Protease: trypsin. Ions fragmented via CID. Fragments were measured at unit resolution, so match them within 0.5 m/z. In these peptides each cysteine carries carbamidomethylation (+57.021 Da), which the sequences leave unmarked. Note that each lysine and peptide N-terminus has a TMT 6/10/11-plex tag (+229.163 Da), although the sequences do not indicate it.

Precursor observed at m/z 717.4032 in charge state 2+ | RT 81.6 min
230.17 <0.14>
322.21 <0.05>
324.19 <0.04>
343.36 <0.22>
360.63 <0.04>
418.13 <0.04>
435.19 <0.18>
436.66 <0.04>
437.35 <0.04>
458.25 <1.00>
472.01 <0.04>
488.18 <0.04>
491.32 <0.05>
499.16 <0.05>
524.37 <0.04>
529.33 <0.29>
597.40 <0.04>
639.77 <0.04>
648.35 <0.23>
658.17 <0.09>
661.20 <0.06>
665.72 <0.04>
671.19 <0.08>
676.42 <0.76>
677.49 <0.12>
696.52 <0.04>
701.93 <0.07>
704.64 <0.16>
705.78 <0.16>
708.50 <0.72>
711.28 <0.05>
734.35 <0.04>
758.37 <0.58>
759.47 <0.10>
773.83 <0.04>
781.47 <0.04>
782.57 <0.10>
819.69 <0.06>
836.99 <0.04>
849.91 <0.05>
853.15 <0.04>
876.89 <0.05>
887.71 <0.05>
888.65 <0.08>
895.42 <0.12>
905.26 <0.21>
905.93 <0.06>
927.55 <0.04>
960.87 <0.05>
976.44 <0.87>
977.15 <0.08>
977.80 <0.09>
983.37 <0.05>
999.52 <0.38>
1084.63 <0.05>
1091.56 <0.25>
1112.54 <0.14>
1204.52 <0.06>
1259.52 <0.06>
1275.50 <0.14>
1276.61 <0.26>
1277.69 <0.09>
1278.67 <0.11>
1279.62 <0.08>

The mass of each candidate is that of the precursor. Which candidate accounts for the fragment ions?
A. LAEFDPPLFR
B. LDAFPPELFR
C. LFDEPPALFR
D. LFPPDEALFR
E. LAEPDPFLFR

Answer: B

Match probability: 99%
Peak annotations: 322.21 -> y2 | 343.36 -> b1 | 418.13 -> y3-NH3 | 435.19 -> y3 | 458.25 -> b2 | 529.33 -> b3 | 648.35 -> a4 | 676.42 -> b4 | 677.49 -> b4 13C | 708.50 -> parent-H2O++ | 758.37 -> y6 | 759.47 -> y6 13C | 976.44 -> y8 | 999.52 -> b7 | 1084.63 -> a8 | 1091.56 -> y9 | 1112.54 -> b8 | 1259.52 -> b9